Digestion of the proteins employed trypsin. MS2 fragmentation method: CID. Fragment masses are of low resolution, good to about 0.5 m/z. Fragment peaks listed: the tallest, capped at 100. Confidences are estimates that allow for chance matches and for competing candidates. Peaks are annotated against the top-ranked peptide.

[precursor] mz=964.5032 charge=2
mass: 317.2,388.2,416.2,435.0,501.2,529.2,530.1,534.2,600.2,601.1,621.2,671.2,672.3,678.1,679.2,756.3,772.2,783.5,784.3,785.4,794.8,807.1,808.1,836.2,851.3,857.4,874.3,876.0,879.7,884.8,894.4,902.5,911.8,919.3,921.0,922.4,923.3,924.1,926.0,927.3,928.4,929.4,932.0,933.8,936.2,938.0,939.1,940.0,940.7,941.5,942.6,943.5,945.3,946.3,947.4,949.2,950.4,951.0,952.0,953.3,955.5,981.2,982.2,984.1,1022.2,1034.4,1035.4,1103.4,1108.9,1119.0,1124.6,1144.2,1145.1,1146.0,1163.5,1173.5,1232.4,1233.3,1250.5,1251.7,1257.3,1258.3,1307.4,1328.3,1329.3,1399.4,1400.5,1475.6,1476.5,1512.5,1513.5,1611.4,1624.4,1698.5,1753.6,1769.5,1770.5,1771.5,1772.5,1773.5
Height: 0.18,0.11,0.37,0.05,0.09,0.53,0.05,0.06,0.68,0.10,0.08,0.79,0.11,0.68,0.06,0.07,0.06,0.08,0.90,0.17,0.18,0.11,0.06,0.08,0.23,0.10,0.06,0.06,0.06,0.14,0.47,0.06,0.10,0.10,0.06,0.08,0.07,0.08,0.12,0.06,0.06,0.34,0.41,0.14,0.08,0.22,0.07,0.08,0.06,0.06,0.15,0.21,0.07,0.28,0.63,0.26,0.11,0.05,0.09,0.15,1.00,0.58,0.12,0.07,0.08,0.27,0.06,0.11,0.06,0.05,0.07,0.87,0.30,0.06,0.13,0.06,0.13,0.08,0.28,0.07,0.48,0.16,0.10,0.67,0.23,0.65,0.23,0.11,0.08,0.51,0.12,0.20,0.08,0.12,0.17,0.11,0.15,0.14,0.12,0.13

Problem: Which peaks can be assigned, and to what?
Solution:
prec-H2O++ 955.5
b6 784.3
y10 1144.2
b5 671.2
y6 678.1
b4 600.2
y12 1328.3
y13 1399.4
b7 947.4
y9 981.2
b3 529.2
y14 1512.5
y11 1257.3
y8 894.4
b2 416.2
b7-H2O 929.4
y10 iso1 1145.1
b10 1250.5
b8 1034.4
y12 iso1 1329.3
y13 iso1 1400.5
b1 317.2
b15 1753.6
b6 iso1 785.4
y11 iso1 1258.3
y14 iso1 1513.5
y9 iso1 982.2
b5 iso1 672.3
y7 807.1
b9-H2O 1103.4
b13-H2O 1475.6
a2 388.2
b11 1307.4
b4 iso1 601.1
a3 501.2
b13-H2O iso1 1476.5
y5 621.2
a6 756.3
b8 iso1 1035.4
y6 iso1 679.2
y4 534.2
y7 iso1 808.1
b3 iso1 530.1
y3 435.0

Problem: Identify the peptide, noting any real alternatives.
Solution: {"[+229.1629]-SVLAALYSSEGSVMER": "99%"}

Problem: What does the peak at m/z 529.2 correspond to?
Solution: The m/z 529.2 peak is b3, meaning the first 3 residues (SVL), charge 1+.

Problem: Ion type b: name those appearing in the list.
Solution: b1, b2, b3, b4, b5, b6, b7, b8, b10, b11 and b15.

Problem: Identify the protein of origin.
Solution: cGMP-dependent 3',5'-cyclic phosphodiesterase (Pde2a, Q922S4), residues 712 to 727 (shared; other genes: 1).